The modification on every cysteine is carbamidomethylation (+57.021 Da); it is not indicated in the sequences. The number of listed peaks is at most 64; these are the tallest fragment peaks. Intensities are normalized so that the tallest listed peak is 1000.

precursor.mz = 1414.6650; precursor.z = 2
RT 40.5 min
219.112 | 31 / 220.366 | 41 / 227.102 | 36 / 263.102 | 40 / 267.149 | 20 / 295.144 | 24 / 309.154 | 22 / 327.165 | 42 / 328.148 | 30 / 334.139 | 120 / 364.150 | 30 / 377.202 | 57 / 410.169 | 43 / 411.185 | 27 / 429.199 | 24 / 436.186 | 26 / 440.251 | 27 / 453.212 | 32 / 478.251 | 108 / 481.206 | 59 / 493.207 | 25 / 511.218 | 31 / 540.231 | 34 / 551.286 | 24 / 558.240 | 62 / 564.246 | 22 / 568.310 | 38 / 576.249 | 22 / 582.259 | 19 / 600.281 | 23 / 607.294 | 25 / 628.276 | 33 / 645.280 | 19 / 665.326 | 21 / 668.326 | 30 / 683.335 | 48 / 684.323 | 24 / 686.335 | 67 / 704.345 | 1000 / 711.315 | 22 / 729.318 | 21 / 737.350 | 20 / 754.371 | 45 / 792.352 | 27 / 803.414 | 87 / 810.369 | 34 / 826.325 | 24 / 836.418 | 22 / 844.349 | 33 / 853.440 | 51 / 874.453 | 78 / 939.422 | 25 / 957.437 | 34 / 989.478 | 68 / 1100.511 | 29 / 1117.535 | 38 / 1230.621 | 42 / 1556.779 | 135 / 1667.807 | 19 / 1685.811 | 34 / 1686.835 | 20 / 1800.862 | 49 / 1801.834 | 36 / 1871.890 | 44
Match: AFDFFTDLADEPTQLQDAVPETTEK (confidence 0.99)
Mods: none; Precursor error: +2.8 ppm; Backbone bonds with an ion: 19 of 24; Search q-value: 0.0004; Taxon: Plasmodium falciparum; Order not shown by the fragments: A1-F2, P12-Q14, T23-K25
Labelled peaks: 377.202 y3; 478.251 y4; 607.294 y5; 704.345 y6; 803.414 y7; 874.453 y8; 989.478 y9; 1117.535 y10; 1230.621 y11; 1556.779 y14; 1685.811 y15; 1800.862 y16; 1871.890 y17; 219.112 b2; 334.139 b3; 481.206 b4; 628.276 b5; 729.318 b6; 844.349 b7; 957.437 b8; 686.335 y6-H2O; 1100.511 y10-NH3; 1667.807 y15-H2O; 711.315 b6-H2O; 939.422 b8-H2O; 453.212 a4; 600.281 a5; 227.102 internal EP; 263.102 internal FD; 267.149 internal FF-CO; 295.144 internal FF; 309.154 internal PTQ-H2O; 327.165 internal PTQ; 328.148 internal EPT; 364.150 internal FTD; 410.169 internal FDF; 429.199 internal LADE; 440.251 internal PTQL; 511.218 internal DFFT; 558.240 internal PETTE; 568.310 internal PTQLQ; 683.335 internal PTQLQD

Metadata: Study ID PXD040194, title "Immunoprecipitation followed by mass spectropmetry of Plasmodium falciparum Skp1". This sample is of Plasmodium falciparum 3D7 origin. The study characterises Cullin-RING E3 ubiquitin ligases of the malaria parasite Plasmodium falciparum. The digesting enzyme was trypsin. Precursors were fragmented using HCD; instrument: Q Exactive HF.